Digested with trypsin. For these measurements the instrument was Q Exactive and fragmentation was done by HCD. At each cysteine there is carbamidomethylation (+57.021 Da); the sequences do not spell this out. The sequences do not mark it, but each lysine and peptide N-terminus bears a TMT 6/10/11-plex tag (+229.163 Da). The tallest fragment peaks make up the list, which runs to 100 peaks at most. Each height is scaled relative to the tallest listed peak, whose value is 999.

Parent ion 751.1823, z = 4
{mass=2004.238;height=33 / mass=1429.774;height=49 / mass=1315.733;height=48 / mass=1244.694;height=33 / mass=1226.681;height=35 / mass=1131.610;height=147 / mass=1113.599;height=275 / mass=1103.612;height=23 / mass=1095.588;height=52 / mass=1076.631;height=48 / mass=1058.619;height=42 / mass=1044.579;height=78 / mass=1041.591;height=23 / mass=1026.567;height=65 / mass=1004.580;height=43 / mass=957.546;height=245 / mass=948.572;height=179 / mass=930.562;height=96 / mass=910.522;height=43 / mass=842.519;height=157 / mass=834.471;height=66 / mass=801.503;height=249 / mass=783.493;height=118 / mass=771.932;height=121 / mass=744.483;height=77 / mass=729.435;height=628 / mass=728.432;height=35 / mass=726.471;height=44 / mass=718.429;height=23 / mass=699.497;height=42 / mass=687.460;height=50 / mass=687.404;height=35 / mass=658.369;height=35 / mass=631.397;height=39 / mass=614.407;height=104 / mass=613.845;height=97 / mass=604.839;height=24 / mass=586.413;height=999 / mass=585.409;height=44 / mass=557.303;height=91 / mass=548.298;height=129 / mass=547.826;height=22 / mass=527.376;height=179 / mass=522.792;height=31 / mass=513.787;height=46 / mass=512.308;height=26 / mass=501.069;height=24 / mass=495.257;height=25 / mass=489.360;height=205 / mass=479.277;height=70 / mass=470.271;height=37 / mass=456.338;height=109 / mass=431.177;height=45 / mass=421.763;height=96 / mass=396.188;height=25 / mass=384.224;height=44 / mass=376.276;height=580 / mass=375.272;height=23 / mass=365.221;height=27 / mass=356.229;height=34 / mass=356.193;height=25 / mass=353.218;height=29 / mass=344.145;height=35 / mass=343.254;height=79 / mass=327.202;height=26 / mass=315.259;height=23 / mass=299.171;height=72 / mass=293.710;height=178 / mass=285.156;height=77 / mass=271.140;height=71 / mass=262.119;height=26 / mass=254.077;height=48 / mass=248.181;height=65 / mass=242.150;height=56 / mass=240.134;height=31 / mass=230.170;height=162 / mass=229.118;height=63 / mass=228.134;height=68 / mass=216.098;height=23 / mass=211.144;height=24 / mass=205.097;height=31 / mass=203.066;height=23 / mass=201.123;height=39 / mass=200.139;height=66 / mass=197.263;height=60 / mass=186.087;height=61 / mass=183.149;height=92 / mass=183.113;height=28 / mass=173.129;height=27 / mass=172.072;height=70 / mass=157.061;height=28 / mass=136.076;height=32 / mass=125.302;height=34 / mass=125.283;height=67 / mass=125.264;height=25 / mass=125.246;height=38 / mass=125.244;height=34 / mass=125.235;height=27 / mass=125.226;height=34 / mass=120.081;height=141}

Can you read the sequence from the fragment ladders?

For the precursor at m/z 751.1823 in charge state 4+, the neutral mass is 3000.700 Da.

Here is the y series, read from the C-terminus and starting from water plus a proton (19.018):
y1 376.276: +357.258 = K(+229.16)
y2 489.360: +113.084 = L/I
y3 586.413: +97.053 = P
y4 687.460: +101.047 = T
y5 744.483: +57.023 = G
y6 801.503: +57.020 = G
y7 948.572: +147.069 = F
y8 1076.631: +128.059 = Q
Delta mass, final y ion to intact peptide (MH+): 1925.08 = a stretch of undetermined residues

b-ion series, N-terminus onward, starting at 1.007 (a proton):
b1 343.254: +342.247 = L/I with the terminal +229.16
b2 456.338: +113.084 = L/I
b3 527.376: +71.038 = A
b4 614.407: +87.031 = S
b5 729.435: +115.028 = D
b6 842.519: +113.084 = L/I
b7 957.546: +115.027 = D
b8 1044.579: +87.033 = S
b9 1131.610: +87.031 = S
b10 1244.694: +113.084 = L/I
b11 1315.733: +71.039 = A
b12 1429.774: +114.041 = N

Between the cleavages of b 1429.774 and y 1076.631, by the precursor mass: 496.31 = a stretch of undetermined residues

These singly charged ions give only part of the sequence: LLASDLDSSLAN[gap 496.31]QFGGTPLK. Mass does not tell L from I, so L stands for either.

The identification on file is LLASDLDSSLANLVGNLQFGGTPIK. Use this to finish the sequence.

496.31: LVGNL, 496.301 by calculation
Calculated mass 3000.690 Da; observed 3000.700 Da.

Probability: 0.99
Assigned peaks:
mz,ion
120.081,F immonium
172.072,internal GN
173.129,internal SL-CO
183.113,internal SL-H2O
183.149,internal PI-CO
186.087,internal AN
200.139,internal NL-CO
201.123,internal SL
203.066,internal SD
205.097,internal FG
211.144,internal PI
216.098,internal GGT
228.134,internal NL
229.118,internal DL
230.170,tag ion
242.150,internal LQ
262.119,internal FGG
271.140,internal VGN
285.156,internal GNL
293.710,y3++
299.171,internal LAN
315.259,a1+
327.202,internal NLV
343.254,b1+
344.145,internal DLD
356.193,internal NLQ
376.276,y1+
384.224,internal NLVG
431.177,internal SDLD
456.338,b2+
489.360,y2+
527.376,b3+
586.413,y3+
614.407,b4+
687.460,y4+
726.471,y5-H2O+
729.435,b5+
744.483,y5+
783.493,y6-H2O+
801.503,y6+
842.519,b6+
930.562,y7-H2O+
948.572,y7+
957.546,b7+
1026.567,b8-H2O+
1044.579,b8+
1058.619,y8-H2O+
1076.631,y8+
1103.612,a9+
1113.599,b9-H2O+
1131.610,b9+
1226.681,b10-H2O+
1244.694,b10+
1315.733,b11+
1429.774,b12+